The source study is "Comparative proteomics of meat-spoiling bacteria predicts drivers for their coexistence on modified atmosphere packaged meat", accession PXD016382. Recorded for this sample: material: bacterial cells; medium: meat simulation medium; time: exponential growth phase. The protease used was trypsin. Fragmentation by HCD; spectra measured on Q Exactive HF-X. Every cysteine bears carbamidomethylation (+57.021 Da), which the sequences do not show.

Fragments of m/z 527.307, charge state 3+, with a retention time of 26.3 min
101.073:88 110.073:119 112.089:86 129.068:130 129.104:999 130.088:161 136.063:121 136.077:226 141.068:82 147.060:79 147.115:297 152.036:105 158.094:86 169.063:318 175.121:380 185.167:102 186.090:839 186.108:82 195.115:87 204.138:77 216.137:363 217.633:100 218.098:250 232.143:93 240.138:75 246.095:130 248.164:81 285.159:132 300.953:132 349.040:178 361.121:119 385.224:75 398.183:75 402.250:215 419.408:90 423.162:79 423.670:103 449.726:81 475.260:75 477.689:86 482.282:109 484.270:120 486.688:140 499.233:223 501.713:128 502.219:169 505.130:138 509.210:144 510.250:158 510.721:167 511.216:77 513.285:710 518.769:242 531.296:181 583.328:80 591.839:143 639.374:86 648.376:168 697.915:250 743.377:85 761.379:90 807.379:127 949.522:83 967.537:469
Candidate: GQVLSKP(ox)GTITPHTK
Assignment confidence: 70%
Precursor neutral mass: 1578.899 Da
Explained peaks:
imm(Q) 101.073
imm(H) 110.073
y1-H2O 129.104
y1-NH3 130.088
y1 147.115
a2 158.094
b2-NH3 169.063
b2 186.090
y2 248.164
b3 285.159
y3 385.224
y9-H2O^2 475.260
y4 482.282
y9^2 484.270
y5 583.328
y11^2 591.839
y12-H2O^2 639.374
y12^2 648.376
y13^2 697.915
y9-H2O 949.522
y9 967.537